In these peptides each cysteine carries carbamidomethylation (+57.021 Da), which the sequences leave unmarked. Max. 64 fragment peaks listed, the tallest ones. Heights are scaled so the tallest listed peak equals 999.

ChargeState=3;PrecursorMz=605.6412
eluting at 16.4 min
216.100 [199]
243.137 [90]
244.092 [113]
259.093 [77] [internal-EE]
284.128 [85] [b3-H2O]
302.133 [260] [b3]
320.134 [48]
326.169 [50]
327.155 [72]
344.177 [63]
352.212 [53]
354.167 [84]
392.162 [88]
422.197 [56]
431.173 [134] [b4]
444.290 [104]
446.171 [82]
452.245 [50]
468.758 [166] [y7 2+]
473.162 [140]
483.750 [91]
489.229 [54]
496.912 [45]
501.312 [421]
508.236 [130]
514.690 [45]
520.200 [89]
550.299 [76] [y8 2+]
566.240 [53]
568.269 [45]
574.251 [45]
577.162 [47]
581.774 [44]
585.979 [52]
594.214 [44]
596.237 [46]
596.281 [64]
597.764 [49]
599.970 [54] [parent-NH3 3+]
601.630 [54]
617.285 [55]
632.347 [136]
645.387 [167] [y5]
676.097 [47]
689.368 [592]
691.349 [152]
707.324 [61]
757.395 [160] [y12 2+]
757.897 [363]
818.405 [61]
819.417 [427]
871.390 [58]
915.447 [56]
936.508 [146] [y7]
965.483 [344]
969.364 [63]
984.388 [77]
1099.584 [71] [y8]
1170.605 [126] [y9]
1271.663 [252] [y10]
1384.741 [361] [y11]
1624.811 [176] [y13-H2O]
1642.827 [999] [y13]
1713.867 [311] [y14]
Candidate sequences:
  TAEELTAYYQELQKK - firm
Theoretical neutral mass: 1813.9098 Da
Precursor error: -4.4 ppm
Matched intensity: 41%
Bonds covered: 9 of 14
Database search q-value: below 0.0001
Measured neutral mass: 1813.902 Da
Stretches of unproven order: Y9-Q10, E11-K15
Likely also present: NEFEGMGGVIR, 2+, precursor 604.79. Ions: 244.092 (b2), 444.290 (y4), 501.312 (y5), 520.200 (b4), 632.347 (y6), 965.483 (y9)

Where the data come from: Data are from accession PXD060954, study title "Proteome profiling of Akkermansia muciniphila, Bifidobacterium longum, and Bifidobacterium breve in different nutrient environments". The sample analysed here came from Akkermansia muciniphila ATCC BAA-835. Conditions of this sample: strain: ATCC BAA-835; treatment: monoculture; medium: BHI base medium; material: cell pellet; time: 24 h. The sample was digested using trypsin. MS/MS acquired on timsTOF Pro.